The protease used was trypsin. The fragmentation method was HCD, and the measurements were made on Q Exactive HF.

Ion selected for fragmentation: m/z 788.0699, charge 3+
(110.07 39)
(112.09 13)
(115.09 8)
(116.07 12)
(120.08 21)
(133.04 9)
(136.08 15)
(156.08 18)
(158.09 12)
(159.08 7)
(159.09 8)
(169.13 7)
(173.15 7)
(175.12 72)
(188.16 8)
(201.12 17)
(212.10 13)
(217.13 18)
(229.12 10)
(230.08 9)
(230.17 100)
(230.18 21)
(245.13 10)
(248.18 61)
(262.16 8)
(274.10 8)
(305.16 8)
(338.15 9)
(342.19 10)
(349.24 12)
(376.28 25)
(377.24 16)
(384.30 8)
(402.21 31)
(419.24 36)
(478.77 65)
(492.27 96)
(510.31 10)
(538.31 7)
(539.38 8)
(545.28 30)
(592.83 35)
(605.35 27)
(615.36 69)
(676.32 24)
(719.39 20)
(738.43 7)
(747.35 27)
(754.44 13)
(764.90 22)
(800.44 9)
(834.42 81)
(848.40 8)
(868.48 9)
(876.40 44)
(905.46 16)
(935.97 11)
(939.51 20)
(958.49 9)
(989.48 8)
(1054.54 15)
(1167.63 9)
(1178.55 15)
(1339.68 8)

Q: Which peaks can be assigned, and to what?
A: y1 at 175.12; y3 at 419.24; y5 at 615.36; y8++ at 478.77; y10++ at 592.83; y14++ at 764.90; y17++ at 935.97; b1 at 377.24; b2 at 492.27; b3 at 605.35; b4 at 719.39; b5 at 834.42; b6 at 905.46; b9 at 1178.55; y1-NH3 at 158.09; y2-NH3 at 305.16; y3-NH3 at 402.21; y6-NH3 at 754.44; y7-NH3 at 868.48; y8-NH3 at 939.51; y9-NH3 at 1054.54; y10-NH3 at 1167.63; y12-NH3 at 1339.68; b7-NH3 at 989.48; a1 at 349.24; internal TG at 159.08; internal DI-CO at 201.12; internal PF-CO at 217.13; internal DI at 229.12; internal ND at 230.08; internal PF at 245.13; internal TGD at 274.10; internal ANR at 342.19; immonium R-NH3 at 112.09; immonium F at 120.08; whole tag at 230.17

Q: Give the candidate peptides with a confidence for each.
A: (tmt)-FDINDATGDLDANRPVPFR (prob. 99%)